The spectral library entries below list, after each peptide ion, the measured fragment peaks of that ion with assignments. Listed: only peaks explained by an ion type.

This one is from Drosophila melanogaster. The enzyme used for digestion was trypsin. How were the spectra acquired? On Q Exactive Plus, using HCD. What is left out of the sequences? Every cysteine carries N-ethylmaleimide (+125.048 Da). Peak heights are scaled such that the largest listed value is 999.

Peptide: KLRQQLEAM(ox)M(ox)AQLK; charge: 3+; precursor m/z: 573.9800
129.102 598 y1-H2O
130.087 177 y1-NH3
147.113 468 y1
260.197 138 y2
319.192 105 b5-NH3^2
375.735 145 b6-NH3^2
384.248 169 b6^2
412.704 82 y7^2
440.257 95 b7-NH3^2
448.769 176 b7^2
475.774 98 b8-NH3^2
484.289 103 b8^2
552.647 999 precursor-CH4SO^3
557.806 78 b9^2
568.306 238 precursor-NH3^3
606.328 93 y5
689.367 96 y6-CH4SO
722.360 75 b12-NH3^2
730.871 108 b12^2
736.340 131 y6-NH3
760.400 171 y7-CH4SO
796.418 100 y13^2
824.400 121 y7
889.441 96 y8-CH4SO
Match probability: 0.99